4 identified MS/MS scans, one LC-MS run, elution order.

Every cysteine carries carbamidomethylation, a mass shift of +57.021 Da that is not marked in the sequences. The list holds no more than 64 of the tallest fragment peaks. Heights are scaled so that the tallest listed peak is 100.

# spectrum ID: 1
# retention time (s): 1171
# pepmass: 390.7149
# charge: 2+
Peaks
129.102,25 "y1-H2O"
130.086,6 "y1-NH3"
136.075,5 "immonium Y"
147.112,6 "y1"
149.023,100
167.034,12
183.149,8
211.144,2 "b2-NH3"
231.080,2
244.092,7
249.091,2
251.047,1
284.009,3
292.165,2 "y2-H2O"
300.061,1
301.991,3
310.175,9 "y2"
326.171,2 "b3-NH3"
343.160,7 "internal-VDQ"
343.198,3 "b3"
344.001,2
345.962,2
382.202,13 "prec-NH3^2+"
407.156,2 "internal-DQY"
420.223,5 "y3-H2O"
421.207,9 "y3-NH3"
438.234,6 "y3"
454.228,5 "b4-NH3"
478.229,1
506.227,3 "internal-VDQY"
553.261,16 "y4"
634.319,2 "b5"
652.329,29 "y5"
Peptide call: KVDQYK
Probability correct: 0.99
Intensity explained: 52%
Cleavages seen: 5 of 5
Protein's organism: Homo sapiens

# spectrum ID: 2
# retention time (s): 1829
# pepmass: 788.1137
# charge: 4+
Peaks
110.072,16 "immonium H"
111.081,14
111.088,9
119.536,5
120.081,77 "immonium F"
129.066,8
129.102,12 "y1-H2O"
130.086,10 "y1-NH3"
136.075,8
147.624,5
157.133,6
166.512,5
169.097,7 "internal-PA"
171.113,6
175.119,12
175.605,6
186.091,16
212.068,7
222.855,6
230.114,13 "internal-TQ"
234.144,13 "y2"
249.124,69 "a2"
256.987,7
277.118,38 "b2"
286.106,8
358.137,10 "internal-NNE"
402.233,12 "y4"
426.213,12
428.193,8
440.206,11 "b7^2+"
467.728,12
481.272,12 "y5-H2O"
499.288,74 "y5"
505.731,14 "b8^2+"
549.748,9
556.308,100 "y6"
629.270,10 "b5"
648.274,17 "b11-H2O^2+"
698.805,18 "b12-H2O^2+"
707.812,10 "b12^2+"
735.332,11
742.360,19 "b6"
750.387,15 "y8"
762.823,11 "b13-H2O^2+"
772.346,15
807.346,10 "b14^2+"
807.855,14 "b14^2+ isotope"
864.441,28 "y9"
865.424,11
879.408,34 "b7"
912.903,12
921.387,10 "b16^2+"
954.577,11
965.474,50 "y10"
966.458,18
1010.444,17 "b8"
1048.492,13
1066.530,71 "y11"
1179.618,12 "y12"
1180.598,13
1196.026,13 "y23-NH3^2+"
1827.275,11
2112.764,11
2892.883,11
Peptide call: FEQSHLHMSSETQANNELTTNGHGPPASK
Probability correct: 0.99
Intensity explained: 73%
Cleavages seen: 17 of 28
Protein's organism: Homo sapiens

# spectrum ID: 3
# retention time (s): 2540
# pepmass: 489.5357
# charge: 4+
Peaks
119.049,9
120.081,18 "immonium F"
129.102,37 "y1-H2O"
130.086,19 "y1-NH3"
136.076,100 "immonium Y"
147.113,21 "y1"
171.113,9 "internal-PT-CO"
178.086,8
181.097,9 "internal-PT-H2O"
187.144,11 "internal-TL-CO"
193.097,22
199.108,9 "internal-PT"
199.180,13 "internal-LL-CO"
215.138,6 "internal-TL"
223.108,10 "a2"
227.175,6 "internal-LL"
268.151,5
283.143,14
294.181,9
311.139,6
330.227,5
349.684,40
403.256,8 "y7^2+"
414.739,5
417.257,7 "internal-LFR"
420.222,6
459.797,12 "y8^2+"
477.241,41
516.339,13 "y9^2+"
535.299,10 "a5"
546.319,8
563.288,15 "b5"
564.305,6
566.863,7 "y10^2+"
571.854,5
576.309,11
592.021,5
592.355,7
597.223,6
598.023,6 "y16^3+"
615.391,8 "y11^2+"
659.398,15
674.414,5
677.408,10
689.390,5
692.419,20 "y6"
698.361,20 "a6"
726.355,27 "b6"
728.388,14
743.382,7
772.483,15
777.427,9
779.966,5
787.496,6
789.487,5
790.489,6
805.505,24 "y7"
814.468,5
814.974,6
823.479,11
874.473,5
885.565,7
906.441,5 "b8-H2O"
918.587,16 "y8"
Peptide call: YSVRGYPTLLLFRGGKK
Probability correct: 0.99
Intensity explained: 57%
Cleavages seen: 9 of 16
Protein's organism: Homo sapiens

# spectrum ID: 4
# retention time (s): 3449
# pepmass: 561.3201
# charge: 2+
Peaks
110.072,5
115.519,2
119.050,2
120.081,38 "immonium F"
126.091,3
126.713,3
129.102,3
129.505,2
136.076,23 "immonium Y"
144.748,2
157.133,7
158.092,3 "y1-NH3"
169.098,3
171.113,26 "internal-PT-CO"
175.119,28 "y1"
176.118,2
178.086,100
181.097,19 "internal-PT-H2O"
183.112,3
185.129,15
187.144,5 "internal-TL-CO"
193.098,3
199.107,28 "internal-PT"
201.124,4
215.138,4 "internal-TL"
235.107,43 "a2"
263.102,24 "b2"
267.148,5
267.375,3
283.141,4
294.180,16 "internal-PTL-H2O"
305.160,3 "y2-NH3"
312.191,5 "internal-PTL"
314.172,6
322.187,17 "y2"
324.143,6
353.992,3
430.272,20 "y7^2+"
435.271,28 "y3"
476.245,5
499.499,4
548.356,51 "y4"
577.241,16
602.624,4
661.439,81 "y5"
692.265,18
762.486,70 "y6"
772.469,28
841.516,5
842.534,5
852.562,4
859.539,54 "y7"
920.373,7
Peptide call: [+42.0106]-GYPTLLLFR
Probability correct: 0.99
Intensity explained: 67%
Cleavages seen: 7 of 8
Protein's organism: Homo sapiens

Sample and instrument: The sample material stems from Homo sapiens. The protein sample was treated with trypsin for digestion. Fragmentation technique: HCD.